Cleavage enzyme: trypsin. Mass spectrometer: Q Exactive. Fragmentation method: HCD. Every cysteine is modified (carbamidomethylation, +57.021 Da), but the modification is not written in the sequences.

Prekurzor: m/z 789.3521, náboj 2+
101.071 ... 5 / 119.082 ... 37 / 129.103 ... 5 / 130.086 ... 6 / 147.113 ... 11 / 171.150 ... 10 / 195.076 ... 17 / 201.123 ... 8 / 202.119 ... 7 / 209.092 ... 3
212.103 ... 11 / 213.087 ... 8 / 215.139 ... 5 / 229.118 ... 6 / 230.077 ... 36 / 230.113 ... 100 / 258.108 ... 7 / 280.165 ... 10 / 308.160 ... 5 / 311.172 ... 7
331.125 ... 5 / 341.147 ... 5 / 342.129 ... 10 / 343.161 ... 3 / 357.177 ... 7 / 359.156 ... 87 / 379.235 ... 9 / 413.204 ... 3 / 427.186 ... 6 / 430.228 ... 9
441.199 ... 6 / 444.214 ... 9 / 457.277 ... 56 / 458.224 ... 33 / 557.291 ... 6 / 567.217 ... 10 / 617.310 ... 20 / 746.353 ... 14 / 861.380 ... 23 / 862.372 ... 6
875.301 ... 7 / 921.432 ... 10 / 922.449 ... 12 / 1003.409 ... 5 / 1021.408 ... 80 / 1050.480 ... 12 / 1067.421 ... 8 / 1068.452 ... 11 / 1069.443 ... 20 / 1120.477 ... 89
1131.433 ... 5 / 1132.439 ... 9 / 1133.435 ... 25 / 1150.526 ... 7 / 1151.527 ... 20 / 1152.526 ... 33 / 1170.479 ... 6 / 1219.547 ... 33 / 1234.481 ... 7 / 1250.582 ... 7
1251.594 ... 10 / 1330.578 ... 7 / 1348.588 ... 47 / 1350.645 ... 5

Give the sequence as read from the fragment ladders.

Precursor at m/z 789.3521 and 2+, hence neutral mass 1576.690 Da.

Reading the y ions from the C-terminus, with water plus a proton (19.018) as the start:
y1 147.113: +128.095 = K
y? 457.277: +310.164 = a gap that this step does not resolve
y? 617.310: +160.033 = C(+57.02)
y? 746.353: +129.043 = E
y? 861.380: +115.027 = D
y? 1021.408: +160.028 = C(+57.02)
y? 1120.477: +99.069 = V
y? 1219.547: +99.070 = V
y? 1348.588: +129.041 = E
Beyond the last y ion, up to the whole peptide (MH+): 229.11 = possibly Q + T

b series, read from the N-terminus, starting from a proton (1.007):
b2 230.113: +229.106 = possibly Q + T
b3 359.156: +129.043 = E
b4 458.224: +99.068 = V
b5 557.291: +99.067 = V

What the steps support is [gap 229.106]EVVCDEC[gap 310.164]K; they leave the rest open.

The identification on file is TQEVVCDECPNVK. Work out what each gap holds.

229.106 = TQ (calculated 229.106)
310.164 = PNV (calculated 310.164)
Total: 1576.686 Da calculated, 1576.690 Da from the precursor.

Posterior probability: 99%
Fragment annotation:
Q immonium 101.071
y1-H2O 129.103
y1-NH3 130.086
y1 147.113
EV-CO internal 201.123
a2 202.119
b2-H2O 212.103
b2-NH3 213.087
EV internal 229.118
b2 230.113
QE internal 258.108
PNV internal 311.172
b3-H2O 341.147
b3-NH3 342.129
QEV internal 357.177
b3 359.156
a4 430.228
b4-NH3 441.199
y4 457.277
b4 458.224
b5 557.291
y5 617.310
y6 746.353
y7 861.380
y8 1021.408
y9 1120.477
y10 1219.547
y11-H2O 1330.578
y11 1348.588